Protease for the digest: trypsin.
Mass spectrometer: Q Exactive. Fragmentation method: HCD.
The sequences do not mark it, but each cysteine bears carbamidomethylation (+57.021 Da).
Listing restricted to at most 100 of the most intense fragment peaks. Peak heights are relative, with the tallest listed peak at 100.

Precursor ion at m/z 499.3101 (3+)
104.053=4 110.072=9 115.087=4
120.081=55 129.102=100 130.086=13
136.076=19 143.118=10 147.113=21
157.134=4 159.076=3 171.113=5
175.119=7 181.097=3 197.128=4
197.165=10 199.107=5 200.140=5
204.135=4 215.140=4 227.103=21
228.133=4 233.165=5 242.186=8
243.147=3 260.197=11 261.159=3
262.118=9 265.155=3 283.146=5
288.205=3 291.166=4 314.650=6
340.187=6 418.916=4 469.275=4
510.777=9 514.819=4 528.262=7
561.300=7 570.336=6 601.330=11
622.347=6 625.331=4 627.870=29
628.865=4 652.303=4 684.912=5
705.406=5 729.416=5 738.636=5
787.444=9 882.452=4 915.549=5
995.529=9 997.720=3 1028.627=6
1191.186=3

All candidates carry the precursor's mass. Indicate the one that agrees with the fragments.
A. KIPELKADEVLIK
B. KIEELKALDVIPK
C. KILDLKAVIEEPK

It's A: KIPELKADEVLIK.

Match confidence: 99%
Peak annotations: y(1) at 147.113, y(2) at 260.197, y(7) at 787.444, y(8) at 915.549, y(9) at 1028.627, y(9)(2+) at 514.819, y(11)(2+) at 627.870, y(11)(3+) at 418.916, b(2) at 242.186, y(1)-18 at 129.102, y(1)-17 at 130.086, y(10)-18(2+) at 570.336, IPE internal at 340.187